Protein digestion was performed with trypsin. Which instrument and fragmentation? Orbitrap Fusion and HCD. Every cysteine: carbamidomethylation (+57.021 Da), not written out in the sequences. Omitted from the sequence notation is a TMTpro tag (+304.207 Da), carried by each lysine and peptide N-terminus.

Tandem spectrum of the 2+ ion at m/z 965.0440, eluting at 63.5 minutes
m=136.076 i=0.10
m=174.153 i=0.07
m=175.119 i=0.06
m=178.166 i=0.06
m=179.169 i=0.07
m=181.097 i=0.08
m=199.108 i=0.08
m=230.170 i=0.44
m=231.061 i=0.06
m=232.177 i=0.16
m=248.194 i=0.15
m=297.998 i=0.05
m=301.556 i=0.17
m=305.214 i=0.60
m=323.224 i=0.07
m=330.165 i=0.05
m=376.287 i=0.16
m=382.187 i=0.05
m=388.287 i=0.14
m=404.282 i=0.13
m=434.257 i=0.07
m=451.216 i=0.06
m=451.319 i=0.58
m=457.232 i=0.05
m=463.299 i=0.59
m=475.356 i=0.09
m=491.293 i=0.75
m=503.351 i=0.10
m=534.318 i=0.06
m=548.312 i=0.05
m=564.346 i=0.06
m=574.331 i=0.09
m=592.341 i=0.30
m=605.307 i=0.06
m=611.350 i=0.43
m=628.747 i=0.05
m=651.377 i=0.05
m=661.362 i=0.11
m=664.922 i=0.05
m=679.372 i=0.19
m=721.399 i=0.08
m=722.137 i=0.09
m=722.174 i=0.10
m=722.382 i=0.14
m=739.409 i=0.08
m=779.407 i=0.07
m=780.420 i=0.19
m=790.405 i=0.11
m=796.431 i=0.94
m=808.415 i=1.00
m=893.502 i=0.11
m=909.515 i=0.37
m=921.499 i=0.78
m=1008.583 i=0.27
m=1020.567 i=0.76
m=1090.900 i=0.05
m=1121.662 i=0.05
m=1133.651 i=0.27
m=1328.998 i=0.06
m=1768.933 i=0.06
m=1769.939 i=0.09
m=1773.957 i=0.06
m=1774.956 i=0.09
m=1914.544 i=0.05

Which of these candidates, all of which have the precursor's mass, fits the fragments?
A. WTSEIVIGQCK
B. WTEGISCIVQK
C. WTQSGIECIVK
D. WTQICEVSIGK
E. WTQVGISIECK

A = WTSEIVIGQCK. In terms of matched b and y ions, the counts are 14 for A, 3 for B, 3 for C, 3 for D and 4 for E.

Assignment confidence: 99%
Fragment ions:
- 451.319: y1
- 611.350: y2
- 739.409: y3
- 796.431: y4
- 909.515: y5
- 1008.583: y6
- 1121.662: y7
- 491.293: b1
- 592.341: b2
- 679.372: b3
- 808.415: b4
- 921.499: b5
- 1020.567: b6
- 1133.651: b7
- 721.399: y3-H2O
- 722.382: y3-NH3
- 779.407: y4-NH3
- 574.331: b2-H2O
- 661.362: b3-H2O
- 790.405: b4-H2O
- 463.299: a1
- 564.346: a2
- 651.377: a3
- 780.420: a4
- 893.502: a5
- 330.165: SEI internal
- 305.214: tag ion